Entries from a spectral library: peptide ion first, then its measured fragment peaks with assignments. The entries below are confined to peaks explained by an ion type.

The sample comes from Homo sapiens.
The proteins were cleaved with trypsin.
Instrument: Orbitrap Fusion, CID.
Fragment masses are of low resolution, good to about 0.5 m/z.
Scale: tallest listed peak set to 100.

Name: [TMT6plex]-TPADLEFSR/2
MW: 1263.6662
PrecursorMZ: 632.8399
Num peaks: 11
303.27 10 a1
331.24 29 b1
409.29 22 y3
614.50 100 b4
623.96 42 parent-H2O++
651.27 82 y5
727.36 8 b5
856.37 37 b6
934.25 65 y8
935.35 12 y8 13C
1090.34 6 b8
Reliability: confident

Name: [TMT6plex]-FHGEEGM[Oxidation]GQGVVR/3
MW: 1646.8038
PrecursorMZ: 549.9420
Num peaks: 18
257.61 8 b2++
274.21 8 y2
350.83 26 b4++
415.33 40 b5++
430.26 25 y4
443.92 52 b6++
508.34 32 b7-H2O++
514.44 92 b2
517.69 100 b7++
544.00 54 parent-H2O+++
609.84 14 b9++
615.26 34 y6
616.32 10 y6 13C
638.43 13 b10++
687.66 8 b11++
700.25 11 b4
762.19 8 y7
819.25 18 y8
Reliability: confident

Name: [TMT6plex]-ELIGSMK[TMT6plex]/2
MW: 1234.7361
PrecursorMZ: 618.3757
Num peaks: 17
331.27 16 a1
359.29 46 b1
376.30 28 y1
444.32 16 a2
472.31 58 b2
473.30 13 b2 13C
507.33 14 y2
557.36 12 a3
585.36 58 b3
586.54 21 b3 13C
594.36 34 y3
609.58 34 parent-H2O++
642.39 14 b4
651.35 100 y4
652.45 10 y4 13C
729.37 13 b5
764.41 50 y5
Reliability: confident

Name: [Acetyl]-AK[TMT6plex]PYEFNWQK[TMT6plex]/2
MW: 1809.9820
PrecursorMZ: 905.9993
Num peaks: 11
376.30 43 y1
443.36 27 a2
471.33 86 b2
472.31 26 b2 13C
504.25 26 y2
690.29 23 y3
842.41 37 b5-H2O
849.93 100 y9++
860.27 46 b5
861.43 32 b5 13C
1340.52 57 y8
Reliability: confident